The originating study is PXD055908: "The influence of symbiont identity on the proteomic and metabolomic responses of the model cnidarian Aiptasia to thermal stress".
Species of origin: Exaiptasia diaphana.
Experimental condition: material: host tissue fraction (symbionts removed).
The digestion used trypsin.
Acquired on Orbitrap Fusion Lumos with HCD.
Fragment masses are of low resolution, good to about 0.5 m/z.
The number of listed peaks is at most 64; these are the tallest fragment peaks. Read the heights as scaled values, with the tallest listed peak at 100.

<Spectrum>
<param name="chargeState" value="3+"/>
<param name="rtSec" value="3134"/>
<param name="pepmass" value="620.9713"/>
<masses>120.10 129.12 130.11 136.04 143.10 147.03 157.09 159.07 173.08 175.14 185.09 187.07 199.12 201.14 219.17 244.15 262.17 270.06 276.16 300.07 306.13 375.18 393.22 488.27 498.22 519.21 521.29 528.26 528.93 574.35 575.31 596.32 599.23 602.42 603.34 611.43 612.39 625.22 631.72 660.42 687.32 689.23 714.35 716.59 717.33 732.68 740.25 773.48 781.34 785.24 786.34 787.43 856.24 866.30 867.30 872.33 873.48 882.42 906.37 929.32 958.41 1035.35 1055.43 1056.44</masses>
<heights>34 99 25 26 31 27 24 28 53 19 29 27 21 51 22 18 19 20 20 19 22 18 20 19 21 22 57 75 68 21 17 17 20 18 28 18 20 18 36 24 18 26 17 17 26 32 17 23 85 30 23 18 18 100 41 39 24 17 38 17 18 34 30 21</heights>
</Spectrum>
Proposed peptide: [+57.0215]-ANERADAAEEEVASLTK, medium or ANE[+57.0215]RADAAEEEVASLTK, very low
Protein: Tropomyosin (A0A913Y901) | Position in protein: 32-48 | Taxon: Exaiptasia diaphana | Precursor neutral mass: 1859.892 Da
Marked peaks under the best match:
m/z 129.12: b1+ or y1-H2O+
m/z 147.03: y1+
m/z 300.07: b5++
m/z 393.22: b7++
m/z 519.21: y5+
m/z 528.26: b4+
m/z 574.35: y11++
m/z 599.23: b5+
m/z 631.72: y12++
m/z 714.35: b6+
m/z 785.24: b7+
m/z 856.24: b8+